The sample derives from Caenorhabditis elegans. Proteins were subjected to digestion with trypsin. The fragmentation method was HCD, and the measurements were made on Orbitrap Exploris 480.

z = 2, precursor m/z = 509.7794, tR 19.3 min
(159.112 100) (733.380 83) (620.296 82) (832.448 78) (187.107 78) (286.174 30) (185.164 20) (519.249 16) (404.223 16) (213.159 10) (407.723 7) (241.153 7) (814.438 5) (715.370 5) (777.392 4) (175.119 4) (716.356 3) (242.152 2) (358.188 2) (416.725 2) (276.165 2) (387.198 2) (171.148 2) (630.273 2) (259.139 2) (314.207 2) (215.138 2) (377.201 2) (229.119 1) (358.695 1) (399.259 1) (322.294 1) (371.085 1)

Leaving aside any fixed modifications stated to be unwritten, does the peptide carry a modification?
Nope.

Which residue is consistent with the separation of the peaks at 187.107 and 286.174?
gap=99.067; residue=valine (V); residue mass=99.068

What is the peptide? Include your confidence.
SVVLTDQTR [99%]

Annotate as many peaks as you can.
y1+ 175.119, y2+ 276.165, y3+ 404.223, y4+ 519.249, y5+ 620.296, y6+ 733.380, y7+ 832.448, y7++ 416.725, b2+ 187.107, b3+ 286.174, b4+ 399.259, y2-NH3+ 259.139, y3-NH3+ 387.198, y6-H2O+ 715.370, y6-NH3+ 716.356, y6-H2O++ 358.188, y7-H2O+ 814.438, y7-H2O++ 407.723, a2+ 159.112, int. VL-CO 185.164, int. VL 213.159, int. LT 215.138, int. VLT 314.207